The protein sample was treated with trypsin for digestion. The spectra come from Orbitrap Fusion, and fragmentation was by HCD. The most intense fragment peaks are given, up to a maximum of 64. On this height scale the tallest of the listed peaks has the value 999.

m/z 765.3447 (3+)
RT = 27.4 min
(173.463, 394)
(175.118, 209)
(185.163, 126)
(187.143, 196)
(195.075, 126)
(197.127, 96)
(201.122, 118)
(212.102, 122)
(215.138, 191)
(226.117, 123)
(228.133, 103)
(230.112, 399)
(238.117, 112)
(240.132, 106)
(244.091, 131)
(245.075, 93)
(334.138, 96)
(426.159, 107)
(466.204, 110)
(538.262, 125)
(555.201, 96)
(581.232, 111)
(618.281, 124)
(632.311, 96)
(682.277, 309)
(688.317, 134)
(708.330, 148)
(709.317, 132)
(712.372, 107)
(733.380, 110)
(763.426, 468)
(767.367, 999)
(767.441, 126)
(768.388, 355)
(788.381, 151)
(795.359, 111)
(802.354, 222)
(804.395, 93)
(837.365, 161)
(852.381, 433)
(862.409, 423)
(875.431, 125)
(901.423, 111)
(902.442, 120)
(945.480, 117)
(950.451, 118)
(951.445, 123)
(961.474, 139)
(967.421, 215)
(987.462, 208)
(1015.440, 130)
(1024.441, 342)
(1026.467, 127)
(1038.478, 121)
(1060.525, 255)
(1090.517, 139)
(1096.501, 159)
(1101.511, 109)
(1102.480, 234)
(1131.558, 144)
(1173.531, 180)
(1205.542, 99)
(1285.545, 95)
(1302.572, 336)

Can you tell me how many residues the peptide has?
Residues: 22.

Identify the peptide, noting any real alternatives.
TLHPDNM(ox)AAGPASYGLTDSM(ox)GR, almost certain

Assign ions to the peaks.
175.118 (y1) | 466.204 (y4) | 581.232 (y5) | 682.277 (y6) | 795.359 (y7) | 852.381 (y8) | 1015.440 (y9) | 1102.480 (y10) | 215.138 (b2) | 967.421 (b9) | 1024.441 (b10) | 618.281 (y6-CH4SO) | 788.381 (y8-CH4SO) | 951.445 (y9-CH4SO) | 1038.478 (y10-CH4SO) | 197.127 (b2-H2O) | 187.143 (a2) | 226.117 (AGP internal)

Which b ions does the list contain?
b2, b9 and b10.

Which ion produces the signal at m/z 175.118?
m/z: 175.118 | Ion: y1 | Description: the last residue (R), charge 1+

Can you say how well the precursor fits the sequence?
Using the theoretical m/z of 765.3441, one obtains an error of +0.8 ppm.

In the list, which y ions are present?
y1, y4, y5, y6, y7, y8, y9 and y10.